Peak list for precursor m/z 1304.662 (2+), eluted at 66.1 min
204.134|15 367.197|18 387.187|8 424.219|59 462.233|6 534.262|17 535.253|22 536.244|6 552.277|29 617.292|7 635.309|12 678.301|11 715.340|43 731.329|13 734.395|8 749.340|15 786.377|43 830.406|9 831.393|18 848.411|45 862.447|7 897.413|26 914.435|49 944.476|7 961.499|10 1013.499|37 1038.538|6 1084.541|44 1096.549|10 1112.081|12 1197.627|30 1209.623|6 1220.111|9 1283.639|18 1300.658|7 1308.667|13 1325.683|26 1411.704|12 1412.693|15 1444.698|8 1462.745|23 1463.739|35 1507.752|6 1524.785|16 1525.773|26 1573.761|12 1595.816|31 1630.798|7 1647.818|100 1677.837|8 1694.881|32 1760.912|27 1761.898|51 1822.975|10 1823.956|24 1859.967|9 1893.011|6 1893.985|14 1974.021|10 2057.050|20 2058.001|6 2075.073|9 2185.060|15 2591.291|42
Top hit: AVTDFTNVIGQHQLAVQAYQGYGK
Assignment confidence: high
Modifications: none | Calculated monoisotopic mass: 2607.3082 Da | Matched intensity: 78% | Cleavages seen: 18 of 23 | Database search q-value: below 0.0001 | Source protein: Carnitine O-acetyltransferase, mitochondrial (SMACR_01845, A0A8S9A5W8) | Position in protein: 416-439 | Neutral mass: 2607.309 Da | Order not fixed by the main ion series: A1-D4, G10-Q11, G23-K24
Fragment ions:
204.134 y2 +GK
367.197 y3 +Y
424.219 y4 +G
552.277 y5 +Q
715.340 y6 +Y
786.377 y7 +A
914.435 y8 +Q
1013.499 y9 +V
1084.541 y10 +A
1197.627 y11 +L
1325.683 y12 +Q
1462.745 y13 +H
1647.818 y15 +GQ
1760.912 y16 +I
1859.967 y17 +V
1974.021 y18 +N
2075.073 y19 +T
387.187 b4
534.262 b5 +F
635.309 b6 +T
749.340 b7 +N
848.411 b8 +V
961.499 b9 +I
1283.639 b12 +GQH
1411.704 b13 +Q
1524.785 b14 +L
1595.816 b15 +A
1694.881 b16 +V
1893.985 b18 +QA
2057.050 b19 +Y
535.253 y5-NH3
897.413 y8-NH3
1308.667 y12-NH3
1573.761 y14-NH3
1630.798 y15-NH3
617.292 b6-H2O
731.329 b7-H2O
830.406 b8-H2O
831.393 b8-NH3
944.476 b9-NH3
1507.752 b14-NH3
1677.837 b16-NH3
462.233 internal FTNV
1463.739 y13 isotope

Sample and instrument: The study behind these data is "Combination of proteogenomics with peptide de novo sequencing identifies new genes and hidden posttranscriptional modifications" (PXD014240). This sample is of Sordaria macrospora origin. Sample conditions: strain: R19027 (wild type); genotype: wild type; genome: PRJNA391581; material: mycelium; time: 7 days; medium: BMM liquid medium; method: trypsin digestion, pH 8. Digest: trypsin.